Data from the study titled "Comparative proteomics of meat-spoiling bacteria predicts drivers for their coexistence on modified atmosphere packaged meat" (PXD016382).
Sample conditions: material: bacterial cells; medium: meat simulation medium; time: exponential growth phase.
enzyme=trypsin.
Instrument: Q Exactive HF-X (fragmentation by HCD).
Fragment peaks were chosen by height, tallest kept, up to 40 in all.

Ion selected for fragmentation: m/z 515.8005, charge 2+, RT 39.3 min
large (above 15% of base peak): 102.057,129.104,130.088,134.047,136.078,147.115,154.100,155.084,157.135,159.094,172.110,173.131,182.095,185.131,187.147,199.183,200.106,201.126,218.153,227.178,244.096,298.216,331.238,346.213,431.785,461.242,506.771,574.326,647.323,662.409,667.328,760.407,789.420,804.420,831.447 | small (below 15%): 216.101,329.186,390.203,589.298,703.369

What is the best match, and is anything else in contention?
LITEALNEK, probability 98%

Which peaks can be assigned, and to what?
Imm-E at 102.06, y1-H2O at 129.10, y1-NH3 at 130.09, y1 at 147.12, a2 at 199.18, b2 at 227.18, y3 at 390.20, y5 at 574.33, y6 at 703.37, y7 at 804.42

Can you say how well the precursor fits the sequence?
The calculated m/z is 515.7926, so the error is +15.3 ppm.

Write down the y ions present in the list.
y1, y3, y5, y6 and y7.

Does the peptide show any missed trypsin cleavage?
None.

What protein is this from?
Isoleucine--tRNA ligase (ileS, A0AAW9KAK8, Carnobacterium maltaromaticum), residues 371 to 379.